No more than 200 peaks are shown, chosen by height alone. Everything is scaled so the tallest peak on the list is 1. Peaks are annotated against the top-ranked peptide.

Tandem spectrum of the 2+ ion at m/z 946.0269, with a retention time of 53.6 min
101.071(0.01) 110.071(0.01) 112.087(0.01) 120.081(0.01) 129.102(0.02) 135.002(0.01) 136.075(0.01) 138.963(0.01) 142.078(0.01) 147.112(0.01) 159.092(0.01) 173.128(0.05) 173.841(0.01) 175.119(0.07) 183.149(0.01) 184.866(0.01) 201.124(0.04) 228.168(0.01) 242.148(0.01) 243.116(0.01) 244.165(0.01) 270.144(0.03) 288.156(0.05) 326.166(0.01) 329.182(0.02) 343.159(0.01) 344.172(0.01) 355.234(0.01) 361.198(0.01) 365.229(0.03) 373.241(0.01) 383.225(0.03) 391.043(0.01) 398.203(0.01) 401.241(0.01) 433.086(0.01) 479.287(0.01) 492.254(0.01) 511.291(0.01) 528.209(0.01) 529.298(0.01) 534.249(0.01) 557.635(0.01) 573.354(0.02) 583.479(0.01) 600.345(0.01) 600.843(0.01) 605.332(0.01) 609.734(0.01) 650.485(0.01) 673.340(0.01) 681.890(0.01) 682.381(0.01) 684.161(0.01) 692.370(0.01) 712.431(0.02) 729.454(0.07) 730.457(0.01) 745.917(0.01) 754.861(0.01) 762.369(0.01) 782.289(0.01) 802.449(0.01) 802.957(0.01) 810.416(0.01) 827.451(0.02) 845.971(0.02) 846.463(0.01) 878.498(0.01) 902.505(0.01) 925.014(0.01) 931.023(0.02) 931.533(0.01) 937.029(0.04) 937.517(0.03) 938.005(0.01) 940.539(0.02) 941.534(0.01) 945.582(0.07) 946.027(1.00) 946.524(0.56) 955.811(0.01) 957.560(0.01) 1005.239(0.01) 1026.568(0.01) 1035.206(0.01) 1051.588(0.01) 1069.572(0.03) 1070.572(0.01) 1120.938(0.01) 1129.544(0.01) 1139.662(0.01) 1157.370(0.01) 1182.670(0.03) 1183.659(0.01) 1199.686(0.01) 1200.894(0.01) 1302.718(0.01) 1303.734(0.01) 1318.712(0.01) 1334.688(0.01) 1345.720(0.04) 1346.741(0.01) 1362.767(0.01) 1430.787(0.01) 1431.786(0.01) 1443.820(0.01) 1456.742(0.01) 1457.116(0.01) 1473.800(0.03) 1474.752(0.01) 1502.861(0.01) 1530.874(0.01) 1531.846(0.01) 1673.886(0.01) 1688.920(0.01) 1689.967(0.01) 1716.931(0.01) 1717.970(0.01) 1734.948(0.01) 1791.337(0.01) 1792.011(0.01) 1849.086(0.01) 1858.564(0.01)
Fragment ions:
101.071  Q immonium
112.087  R-NH3 immonium
136.075  Y immonium
159.092  W immonium
173.128  a2
175.119  y1
201.124  b2
242.148  IQ internal
270.144  b3-H2O
288.156  b3
329.182  SIQ internal
344.172  y2-NH3
361.198  y2
383.225  b4-H2O
401.241  b4
479.287  y7++
511.291  b5-H2O
529.298  b5
573.354  y4
600.345  y9++
600.843  y9++ iso1
681.890  y10++
692.370  b6
712.431  y5-NH3
729.454  y5
730.457  y5 iso1
745.917  y11++
802.449  y12++
802.957  y12++ iso1
827.451  y6-NH3
845.971  y13++
902.505  y14++
937.029  precursor-H2O++
937.517  precursor-NH3++
940.539  y7-NH3
946.027  precursor++
946.524  precursor++ iso1
957.560  y7
1069.572  y8-NH3
1070.572  y8-NH3 iso1
1182.670  y9-NH3
1199.686  y9
1318.712  b11
1345.720  y10-NH3
1362.767  y10
1431.786  b12
1473.800  y11-NH3
1502.861  a13
1530.874  b13
1673.886  y13-NH3
1716.931  b14
First choice: SLSIQYLELDRLVWR
Confidence: high, 99%
Next best: none found
Mods: none
Precursor error: +1.5 ppm
Matched intensity: 81%
Cleavages seen: 12 of 14

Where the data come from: Conditions of this sample: run type: standard. Peptides were fragmented with HCD. Sample: chemically synthesised peptides.